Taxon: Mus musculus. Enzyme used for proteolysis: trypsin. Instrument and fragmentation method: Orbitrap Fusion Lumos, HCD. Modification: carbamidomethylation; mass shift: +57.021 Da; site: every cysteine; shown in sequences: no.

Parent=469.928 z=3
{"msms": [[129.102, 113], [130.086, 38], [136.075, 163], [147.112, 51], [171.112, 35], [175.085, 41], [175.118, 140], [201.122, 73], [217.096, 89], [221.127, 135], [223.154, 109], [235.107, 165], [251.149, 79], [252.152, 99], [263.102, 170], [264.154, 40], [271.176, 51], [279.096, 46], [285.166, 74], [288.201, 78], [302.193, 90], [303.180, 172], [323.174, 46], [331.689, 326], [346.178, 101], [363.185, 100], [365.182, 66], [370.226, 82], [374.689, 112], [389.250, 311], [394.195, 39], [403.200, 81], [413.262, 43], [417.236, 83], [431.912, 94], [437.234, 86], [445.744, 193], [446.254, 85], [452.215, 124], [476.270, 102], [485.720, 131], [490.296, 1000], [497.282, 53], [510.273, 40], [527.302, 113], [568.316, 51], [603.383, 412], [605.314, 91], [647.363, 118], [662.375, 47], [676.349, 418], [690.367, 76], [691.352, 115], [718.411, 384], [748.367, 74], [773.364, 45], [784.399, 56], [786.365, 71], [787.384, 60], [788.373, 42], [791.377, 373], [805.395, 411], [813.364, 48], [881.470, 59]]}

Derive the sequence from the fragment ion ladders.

The uncharged mass of the precursor at m/z 469.928 (3+) is 1406.762 Da.

Beginning at water plus a proton (19.018), read the y ions from the C-terminus:
y1 175.118: +156.100 = R
y2 288.201: +113.083 = L/I
y3 389.250: +101.049 = T
y4 490.296: +101.046 = T
y5 603.383: +113.087 = L/I
y6 718.411: +115.028 = D
y7 881.470: +163.059 = Y
MH+ exceeds the last y ion by 526.30, corresponding to residues left unassigned

In the b series, reading runs from the N-terminus and begins at a proton (1.007):
b2 285.166: +284.159 = possibly Q + R (order not shown)
b? 527.302: +242.136 = possibly E + L/I, or K + N (order not shown)
b? 690.367: +163.065 = Y
b? 805.395: +115.028 = D

Together the steps give [284.159][242.136]YDLTTLR, with each open stretch written as its mass. Any L could be I.

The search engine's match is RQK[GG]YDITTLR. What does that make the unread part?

284.159: RQ, 284.160 by calculation
242.136: K[GG], 242.138 by calculation
Total: 1406.763 Da calculated, 1406.762 Da from the precursor.

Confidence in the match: very high, 99%
Labelled peaks: immonium Y at 136.075, y1+ at 175.118, b3++ at 264.154, y2-NH3+ at 271.176, int YD at 279.096, b2+ at 285.166, y2+ at 288.201, y5++ at 302.193, y3+ at 389.250, b5-H2O++ at 394.195, b5++ at 403.200, y4+ at 490.296, b7++ at 510.273, b3+ at 527.302, y5+ at 603.383, a4+ at 662.375, b4+ at 690.367, y6+ at 718.411, b5-H2O+ at 787.384, b5-NH3+ at 788.373, b5+ at 805.395, y7+ at 881.470